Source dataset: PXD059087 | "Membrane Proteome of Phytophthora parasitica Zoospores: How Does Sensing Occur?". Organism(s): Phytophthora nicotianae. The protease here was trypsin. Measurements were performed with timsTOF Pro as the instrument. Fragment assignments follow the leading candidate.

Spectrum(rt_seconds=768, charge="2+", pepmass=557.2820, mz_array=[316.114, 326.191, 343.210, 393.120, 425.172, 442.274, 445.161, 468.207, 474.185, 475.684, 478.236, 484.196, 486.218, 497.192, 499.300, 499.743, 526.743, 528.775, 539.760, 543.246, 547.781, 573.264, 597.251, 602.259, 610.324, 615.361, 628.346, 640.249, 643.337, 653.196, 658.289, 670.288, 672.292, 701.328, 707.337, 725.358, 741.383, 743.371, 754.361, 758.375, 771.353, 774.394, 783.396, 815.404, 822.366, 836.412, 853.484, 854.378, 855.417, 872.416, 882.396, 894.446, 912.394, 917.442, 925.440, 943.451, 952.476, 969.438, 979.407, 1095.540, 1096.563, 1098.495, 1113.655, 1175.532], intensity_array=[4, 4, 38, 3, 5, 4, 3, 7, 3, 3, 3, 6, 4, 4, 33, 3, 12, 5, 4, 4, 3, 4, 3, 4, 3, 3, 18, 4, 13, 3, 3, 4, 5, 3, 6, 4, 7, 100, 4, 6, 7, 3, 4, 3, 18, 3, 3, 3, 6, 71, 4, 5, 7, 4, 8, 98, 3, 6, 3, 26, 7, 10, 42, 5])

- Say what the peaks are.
  343.210,y3+ +PAR
442.274,y4+ +V
499.300,y5+ +G
628.346,y6+ +E
743.371,y7+ +D
872.416,y8+ +E
943.451,y9+ +A
528.775,y10++ +L
486.218,b5+
672.292,b7+ +EG
771.353,b8+ +V
610.324,y6-H2O+
725.358,y7-H2O+
925.440,y9-H2O+
468.207,b5-H2O+
597.251,b6-H2O+
316.114,int(AED)
445.161,int(AEDE)

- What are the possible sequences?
  GLAEDEGVPAR
Estimated confidence: 0.99
Other contenders: n/a

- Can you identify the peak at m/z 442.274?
  m/z 442.274 is identified as y4+, representing the last 4 residues (VPAR), charge 1+.

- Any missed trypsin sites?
  None.

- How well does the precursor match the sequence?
  The calculated m/z comes out at 557.2804, for an error of +2.9 ppm.